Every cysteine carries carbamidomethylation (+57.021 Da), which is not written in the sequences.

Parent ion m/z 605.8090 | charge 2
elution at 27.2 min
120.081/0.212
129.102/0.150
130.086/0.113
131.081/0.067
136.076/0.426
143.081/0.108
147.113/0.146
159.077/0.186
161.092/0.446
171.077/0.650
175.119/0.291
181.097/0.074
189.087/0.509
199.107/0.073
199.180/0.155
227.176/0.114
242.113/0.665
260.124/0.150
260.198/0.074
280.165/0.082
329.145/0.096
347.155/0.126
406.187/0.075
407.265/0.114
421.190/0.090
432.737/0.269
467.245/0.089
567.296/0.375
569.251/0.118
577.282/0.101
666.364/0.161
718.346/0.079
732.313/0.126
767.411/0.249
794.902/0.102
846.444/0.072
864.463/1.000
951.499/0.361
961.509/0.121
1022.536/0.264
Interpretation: TSASPTVCFLK
Est. probability: 0.99
Mods: only the fixed ones
Formula: C53H87N13O17S
Calculated mass: 1209.6064 Da
Mass error: -2.4 ppm
Cleavages seen: 9 of 10
Species: Homo sapiens
Measured neutral mass: 1209.603 Da
Peptide ends: one end was not made by the enzyme
Order not fixed by the main ion series: T1-S2
Peak assignments:
120.081/0.212 imm F
129.102/0.150 y1-H2O
130.086/0.113 y1-NH3
131.081/0.067 internal-SA-CO
136.076/0.426 unknown
143.081/0.108 unknown
147.113/0.146 y1
159.077/0.186 internal-SA
161.092/0.446 a2
171.077/0.650 b2-H2O
175.119/0.291 unknown
181.097/0.074 internal-PT-H2O
189.087/0.509 b2
199.107/0.073 internal-PT
199.180/0.155 unknown
227.176/0.114 unknown
242.113/0.665 b3-H2O
260.124/0.150 b3
260.198/0.074 y2
280.165/0.082 unknown
329.145/0.096 b4-H2O
347.155/0.126 b4
406.187/0.075 unknown
407.265/0.114 y3
421.190/0.090 internal-CFL
432.737/0.269 y7(2+)
467.245/0.089 y8-H2O(2+)
567.296/0.375 y4
569.251/0.118 unknown
577.282/0.101 unknown
666.364/0.161 y5
718.346/0.079 unknown
732.313/0.126 unknown
767.411/0.249 y6
794.902/0.102 unknown
846.444/0.072 unknown
864.463/1.000 y7
951.499/0.361 y8
961.509/0.121 unknown
1022.536/0.264 y9

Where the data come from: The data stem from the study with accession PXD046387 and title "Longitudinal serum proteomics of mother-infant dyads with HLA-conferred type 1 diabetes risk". Sampled organism(s): Homo sapiens. Sample details: material: serum; clinical group: HLA-conferred type 1 diabetes risk; time: time of delivery. Enzyme: trypsin. MS instrument: Q Exactive HF | fragmentation: HCD.